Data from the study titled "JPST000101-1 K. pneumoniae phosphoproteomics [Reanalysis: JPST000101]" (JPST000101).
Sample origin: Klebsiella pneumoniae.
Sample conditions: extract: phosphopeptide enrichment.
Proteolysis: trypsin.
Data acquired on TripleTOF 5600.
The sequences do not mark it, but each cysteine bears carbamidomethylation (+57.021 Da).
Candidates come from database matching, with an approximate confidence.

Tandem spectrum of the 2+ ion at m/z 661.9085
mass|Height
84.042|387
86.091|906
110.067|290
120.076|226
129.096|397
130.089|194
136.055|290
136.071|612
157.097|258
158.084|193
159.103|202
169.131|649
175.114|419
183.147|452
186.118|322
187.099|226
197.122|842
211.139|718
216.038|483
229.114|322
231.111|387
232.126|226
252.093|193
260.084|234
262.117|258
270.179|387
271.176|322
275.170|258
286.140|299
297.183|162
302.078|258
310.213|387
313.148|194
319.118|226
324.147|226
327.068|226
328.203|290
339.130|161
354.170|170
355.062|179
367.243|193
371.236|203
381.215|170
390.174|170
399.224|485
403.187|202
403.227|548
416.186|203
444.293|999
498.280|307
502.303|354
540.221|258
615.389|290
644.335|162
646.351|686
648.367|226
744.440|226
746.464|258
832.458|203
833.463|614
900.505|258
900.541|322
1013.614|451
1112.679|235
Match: LPVLGVELVGAGAK (0.99)
Mods: none
Error: +4.2 ppm
Intensity explained: 18%
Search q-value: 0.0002
Observed mass: 1321.802 Da
Peaks accounted for:
ion	m/z
y3	275.170
y5	403.227
y6	502.303
y7	615.389
y8	744.440
y10	900.505
y11	1013.614
y12	1112.679
b3	310.213
y1-NH3	130.089
y4-H2O	328.203
a2	183.147